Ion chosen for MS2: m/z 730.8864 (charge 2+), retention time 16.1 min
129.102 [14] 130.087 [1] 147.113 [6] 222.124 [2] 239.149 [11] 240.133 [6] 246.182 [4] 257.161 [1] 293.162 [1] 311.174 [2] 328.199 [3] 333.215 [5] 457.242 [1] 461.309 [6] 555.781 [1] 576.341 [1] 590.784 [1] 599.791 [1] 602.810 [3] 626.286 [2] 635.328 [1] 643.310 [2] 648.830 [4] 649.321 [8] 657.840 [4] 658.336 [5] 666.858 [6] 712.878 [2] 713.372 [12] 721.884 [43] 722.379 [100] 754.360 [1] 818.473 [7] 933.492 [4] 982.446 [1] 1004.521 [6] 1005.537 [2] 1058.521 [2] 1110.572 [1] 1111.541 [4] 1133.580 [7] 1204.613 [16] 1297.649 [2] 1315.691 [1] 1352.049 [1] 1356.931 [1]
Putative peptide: QKAEADKNDKSVK
Confidence in the match: very high
Competing matches: -
Mods: none; Mass error: -3.3 ppm; Bond coverage: 11 of 12; From protein: Heat shock protein HSP 90-alpha (HSP90AA1, P07900); Position in protein: 648-660; Order not shown by the fragments: K7-N8
Ions assigned:
y1 147.11
y2 246.18
y3 333.22
y4 461.31
y5 576.34
y7 818.47
y8 933.49
y9 1004.52
y10 1133.58
y11 1204.61
y11 2+ 602.81
y12 2+ 666.86
b2 257.16
b3 328.20
b4 457.24
b6 643.31
b12 2+ 657.84
y1-H2O 129.10
y1-NH3 130.09
y12-NH3 1315.69
y12-NH3 2+ 658.34
b2-H2O 239.15
b2-NH3 240.13
b3-NH3 311.17
b6-NH3 626.29
b7-NH3 754.36
b9-H2O 982.45
b10-H2O 1110.57
b10-NH3 1111.54
b10-H2O 2+ 555.78
b11-NH3 2+ 599.79
b12-NH3 1297.65
b12-H2O 2+ 648.83
b12-NH3 2+ 649.32
parent-H2O 2+ 721.88
parent-NH3 2+ 722.38

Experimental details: The sample is from Homo sapiens. Sample details: strain: HCC1143; material: cells; extract: HLA class I bound peptides (immunoprecipitation); method: Q Exactive. The method of fragmentation was HCD.